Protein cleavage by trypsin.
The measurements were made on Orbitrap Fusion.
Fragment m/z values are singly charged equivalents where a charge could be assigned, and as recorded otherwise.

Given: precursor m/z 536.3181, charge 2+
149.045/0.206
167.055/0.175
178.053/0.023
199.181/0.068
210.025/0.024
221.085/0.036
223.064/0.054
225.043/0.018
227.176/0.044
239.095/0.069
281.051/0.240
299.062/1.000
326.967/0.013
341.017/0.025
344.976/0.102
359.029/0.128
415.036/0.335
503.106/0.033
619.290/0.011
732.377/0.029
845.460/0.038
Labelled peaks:
mz,ion
619.29,y5
732.38,y6
845.46,y7
227.18,b2
199.18,a2
Likeliest peptide: ILIIEDEVK (0.90)
Calculated mass: 1070.6223 Da
Precursor error: -0.6 ppm
Backbone bonds with an ion: 3 of 8
Measured neutral mass: 1070.622 Da
Order not fixed by the main ion series: E5-K9